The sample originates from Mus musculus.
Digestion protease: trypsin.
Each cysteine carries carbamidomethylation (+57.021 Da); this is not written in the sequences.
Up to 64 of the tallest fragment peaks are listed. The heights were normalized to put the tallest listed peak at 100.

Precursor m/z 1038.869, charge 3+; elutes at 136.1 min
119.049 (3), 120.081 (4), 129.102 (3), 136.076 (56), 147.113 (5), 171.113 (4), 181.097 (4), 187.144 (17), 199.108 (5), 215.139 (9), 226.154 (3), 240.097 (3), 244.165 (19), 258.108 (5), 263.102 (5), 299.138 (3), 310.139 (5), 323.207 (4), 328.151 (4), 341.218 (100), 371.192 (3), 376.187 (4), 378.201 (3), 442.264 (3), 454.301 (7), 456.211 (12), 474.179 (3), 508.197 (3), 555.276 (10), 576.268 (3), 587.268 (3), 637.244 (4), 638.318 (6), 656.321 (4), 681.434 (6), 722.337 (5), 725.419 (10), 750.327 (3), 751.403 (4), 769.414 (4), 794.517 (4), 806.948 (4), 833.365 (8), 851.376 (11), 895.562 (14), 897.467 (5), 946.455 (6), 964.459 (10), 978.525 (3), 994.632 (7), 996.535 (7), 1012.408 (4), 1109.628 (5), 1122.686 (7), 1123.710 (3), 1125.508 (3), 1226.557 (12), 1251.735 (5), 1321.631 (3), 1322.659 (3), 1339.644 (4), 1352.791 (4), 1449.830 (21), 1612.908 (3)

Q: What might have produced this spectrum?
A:
1) TIYSEQEIFDIYYPTEQVTIQVLPPK (confidence 99%)

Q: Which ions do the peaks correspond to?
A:
| m/z | ion |
|---|---|
| 120.08 | imm(F) |
| 129.10 | y1-H2O |
| 136.08 | imm(Y) |
| 147.11 | y1 |
| 171.11 | y3++ |
| 181.10 | internal PT-H2O |
| 187.14 | a2 |
| 199.11 | internal PT |
| 215.14 | b2 |
| 226.15 | y2-H2O |
| 240.10 | internal EQ-H2O |
| 244.17 | y2 |
| 258.11 | internal EQ |
| 263.10 | internal FD |
| 310.14 | internal PTE-H2O |
| 323.21 | y3-H2O |
| 328.15 | internal PTE |
| 341.22 | y3 |
| 371.19 | internal QEI |
| 376.19 | internal IFD |
| 378.20 | b3 |
| 442.26 | internal QVTI |
| 454.30 | y4 |
| 456.21 | internal PTEQ |
| 555.28 | internal PTEQV |
| 576.27 | b5-H2O |
| 656.32 | internal PTEQVT |
| 681.43 | y6 |
| 722.34 | b6 |
| 725.42 | y13++ |
| 794.52 | y7 |
| 806.95 | y14++ |
| 833.37 | b7-H2O |
| 851.38 | b7 |
| 895.56 | y8 |
| 946.46 | b8-H2O |
| 964.46 | b8 |
| 994.63 | y9 |
| 1122.69 | y10 |
| 1226.56 | b10 |
| 1251.74 | y11 |
| 1321.63 | b11-H2O |
| 1339.64 | b11 |
| 1352.79 | y12 |
| 1449.83 | y13 |
| 1612.91 | y14 |

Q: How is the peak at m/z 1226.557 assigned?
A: m/z 1226.557 is due to b10, that is, the first 10 residues (TIYSEQEIFD), charge 1+.

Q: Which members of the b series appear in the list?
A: b2, b3, b6, b7, b8, b10 and b11.

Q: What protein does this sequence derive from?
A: CD166 antigen (Alcam, Q61490), residues 232 to 257.

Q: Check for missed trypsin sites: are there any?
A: Missed cleavages: none.